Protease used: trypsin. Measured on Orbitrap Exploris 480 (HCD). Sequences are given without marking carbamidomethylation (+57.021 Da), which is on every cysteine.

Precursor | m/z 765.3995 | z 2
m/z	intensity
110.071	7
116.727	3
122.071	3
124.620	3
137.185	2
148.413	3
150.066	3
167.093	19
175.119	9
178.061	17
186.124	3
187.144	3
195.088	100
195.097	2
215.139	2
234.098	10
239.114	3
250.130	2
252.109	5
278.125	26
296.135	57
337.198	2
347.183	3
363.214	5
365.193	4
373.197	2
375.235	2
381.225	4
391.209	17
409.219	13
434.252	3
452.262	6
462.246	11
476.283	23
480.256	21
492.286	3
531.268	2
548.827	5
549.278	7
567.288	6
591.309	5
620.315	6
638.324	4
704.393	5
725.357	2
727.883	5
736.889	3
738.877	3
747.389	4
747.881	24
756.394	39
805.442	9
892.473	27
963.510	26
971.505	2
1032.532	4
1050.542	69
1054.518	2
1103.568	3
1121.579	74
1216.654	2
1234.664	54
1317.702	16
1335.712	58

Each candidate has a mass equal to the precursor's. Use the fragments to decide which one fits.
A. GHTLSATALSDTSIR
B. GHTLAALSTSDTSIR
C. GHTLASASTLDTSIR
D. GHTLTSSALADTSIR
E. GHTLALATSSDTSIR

GHTLASASTLDTSIR, candidate C.

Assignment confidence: 99%
Ion assignments: 110.071 H immonium, 167.093 a2, 175.119 y1, 187.144 internal-TL-CO, 195.088 b2, 215.139 internal-TL, 239.114 internal-HT, 278.125 b3-H2O, 296.135 b3, 375.235 y3, 381.225 a4, 391.209 b4-H2O, 409.219 b4, 452.262 a5, 462.246 b5-H2O, 476.283 y4, 480.256 b5, 549.278 b6-H2O, 567.288 b6, 591.309 y5, 620.315 b7-H2O, 638.324 b7, 704.393 y6, 725.357 b8, 727.883 y14-H2O(2+), 736.889 y14(2+), 756.394 precursor-H2O(2+), 805.442 y7, 892.473 y8, 963.510 y9, 1032.532 y10-H2O, 1050.542 y10, 1054.518 b11, 1103.568 y11-H2O, 1121.579 y11, 1216.654 y12-H2O, 1234.664 y12, 1317.702 y13-H2O, 1335.712 y13